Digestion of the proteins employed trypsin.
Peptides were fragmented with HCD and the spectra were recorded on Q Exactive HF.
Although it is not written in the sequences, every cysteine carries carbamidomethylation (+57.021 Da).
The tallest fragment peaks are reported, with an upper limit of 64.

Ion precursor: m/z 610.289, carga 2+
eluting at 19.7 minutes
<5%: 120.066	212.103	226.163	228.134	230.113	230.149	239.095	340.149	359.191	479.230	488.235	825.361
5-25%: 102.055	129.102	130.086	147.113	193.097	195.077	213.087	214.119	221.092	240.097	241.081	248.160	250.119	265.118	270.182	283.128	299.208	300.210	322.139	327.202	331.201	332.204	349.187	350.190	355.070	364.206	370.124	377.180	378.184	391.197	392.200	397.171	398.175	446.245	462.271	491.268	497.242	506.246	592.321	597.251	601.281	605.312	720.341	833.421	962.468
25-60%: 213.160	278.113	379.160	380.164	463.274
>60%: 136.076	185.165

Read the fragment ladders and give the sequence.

The precursor ion at m/z 610.289 carries charge 2+, so its neutral mass is 1218.563 Da.

Reading from the C-terminal end, the y series starts at water plus a proton (19.018):
y1 147.113: +128.095 = K
y2 248.160: +101.047 = T
y4 506.246: +258.086 = maybe E + E
y5 605.312: +99.066 = V
y6 720.341: +115.029 = D
y7 833.421: +113.080 = L/I
y8 962.468: +129.047 = E
MH+ exceeds the last y ion by 257.10, corresponding to possibly A + W, or C(+57.02) + P, or E + Q

These steps get as far as [257.10 Da]ELDV[258.086 Da]TK, leaving the gaps open. Any L could be I.

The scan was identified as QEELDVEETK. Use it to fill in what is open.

- QE: calculated 257.101, observed 257.10
- EE: calculated 258.085, observed 258.086
Its calculated mass is 1218.562 Da, and the precursor gives 1218.563.

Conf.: 0.99
Peaks accounted for: 147.11 = y1, 248.16 = y2, 506.25 = y4, 605.31 = y5, 720.34 = y6, 833.42 = y7, 962.47 = y8, 129.10 = y1-H2O, 130.09 = y1-NH3, 230.15 = y2-H2O, 359.19 = y3-H2O, 488.24 = y4-H2O, 240.10 = b2-H2O, 241.08 = b2-NH3, 370.12 = b3-NH3, 597.25 = b5-H2O, 825.36 = b7-H2O, 230.11 = a2, 601.28 = precursor-H2O^2, 102.06 = immonium E